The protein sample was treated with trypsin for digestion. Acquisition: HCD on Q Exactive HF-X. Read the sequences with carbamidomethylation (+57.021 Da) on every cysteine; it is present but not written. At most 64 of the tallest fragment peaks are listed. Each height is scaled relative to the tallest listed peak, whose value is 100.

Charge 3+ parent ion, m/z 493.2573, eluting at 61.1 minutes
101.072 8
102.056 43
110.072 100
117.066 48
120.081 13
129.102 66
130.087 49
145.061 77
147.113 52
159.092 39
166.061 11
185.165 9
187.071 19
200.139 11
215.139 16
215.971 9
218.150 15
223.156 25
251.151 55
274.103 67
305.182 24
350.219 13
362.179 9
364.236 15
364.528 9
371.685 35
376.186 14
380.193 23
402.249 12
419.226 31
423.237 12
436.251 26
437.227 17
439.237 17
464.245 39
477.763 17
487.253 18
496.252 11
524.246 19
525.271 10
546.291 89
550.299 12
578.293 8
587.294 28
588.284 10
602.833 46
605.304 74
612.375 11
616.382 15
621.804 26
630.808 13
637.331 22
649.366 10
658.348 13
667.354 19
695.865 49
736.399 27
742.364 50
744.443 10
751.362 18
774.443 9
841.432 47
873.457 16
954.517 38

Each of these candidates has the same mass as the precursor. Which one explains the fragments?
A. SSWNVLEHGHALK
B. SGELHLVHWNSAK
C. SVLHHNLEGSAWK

B. Per candidate, the matched b and y ions number 2 for A, 22 for B and 2 for C.

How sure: 99%
Matched peaks: 102.056 imm(E), 110.072 imm(H), 117.066 a2, 129.102 y1-H2O, 130.087 y1-NH3, 145.061 b2, 147.113 y1, 159.092 imm(W), 187.071 internal GE, 200.139 y2-H2O, 218.150 y2, 223.156 internal LH-CO, 251.151 internal LH, 274.103 b3, 305.182 y3, 350.219 internal HLV, 364.236 internal LHL, 371.685 y6++, 380.193 internal ELH, 419.226 y4, 464.245 y12+++, 477.763 y8++, 487.253 prec-H2O+++, 496.252 a5, 524.246 b5, 546.291 y9++, 578.293 b10-H2O++, 587.294 b10++, 602.833 y10++, 605.304 y5, 621.804 b11-H2O++, 630.808 b11++, 637.331 b6, 658.348 y11-H2O++, 667.354 y11++, 695.865 y12++, 736.399 b7, 742.364 y6, 841.432 y7, 873.457 b8, 954.517 y8